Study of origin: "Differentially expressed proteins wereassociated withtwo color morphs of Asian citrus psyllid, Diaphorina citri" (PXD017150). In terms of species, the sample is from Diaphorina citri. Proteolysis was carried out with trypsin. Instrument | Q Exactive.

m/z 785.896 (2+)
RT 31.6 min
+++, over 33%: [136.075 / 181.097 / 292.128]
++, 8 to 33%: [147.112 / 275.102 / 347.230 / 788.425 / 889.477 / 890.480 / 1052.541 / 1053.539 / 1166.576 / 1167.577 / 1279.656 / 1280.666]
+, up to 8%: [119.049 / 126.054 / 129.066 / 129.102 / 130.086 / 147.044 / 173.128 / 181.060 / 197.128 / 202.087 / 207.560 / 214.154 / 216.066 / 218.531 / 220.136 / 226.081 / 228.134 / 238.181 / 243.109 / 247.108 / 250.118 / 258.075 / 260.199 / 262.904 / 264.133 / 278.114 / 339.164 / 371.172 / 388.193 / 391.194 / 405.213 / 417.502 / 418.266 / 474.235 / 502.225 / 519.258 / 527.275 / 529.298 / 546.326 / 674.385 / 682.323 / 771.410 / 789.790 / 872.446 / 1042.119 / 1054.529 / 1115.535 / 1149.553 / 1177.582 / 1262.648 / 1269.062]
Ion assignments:
147.112  y1
260.199  y2
347.230  y3
418.266  y4
546.326  y5
674.385  y6
788.425  y7
889.477  y8
1052.541  y9
1166.576  y10
1279.656  y11
292.128  b2
405.213  b3
519.258  b4
682.323  b5
129.102  y1-H2O
130.086  y1-NH3
529.298  y5-NH3
771.410  y7-NH3
872.446  y8-NH3
1149.553  y10-NH3
1262.648  y11-NH3
275.102  b2-NH3
388.193  b3-NH3
502.225  b4-NH3
264.133  a2
228.134  internal-IN
243.109  internal-NQ
250.118  internal-NY-CO
278.114  internal-NY
136.075  imm Y
890.480  y8 M+1
1167.577  y10 M+1
Proposed peptide: YQINYTNQQASLK [almost certain, 99%]
Modified residues: none; Monoisotopic mass: 1569.7787 Da; Share of listed intensity explained: 72%; Bonds covered: 11 of 12; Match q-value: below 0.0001; From protein: LOW QUALITY PROTEIN: titin (LOC103524768, A0A3Q0IN52); Protein's organism: Diaphorina citri; Observed mass: 1569.777 Da; Order not fixed by the main ion series: Y1-Q2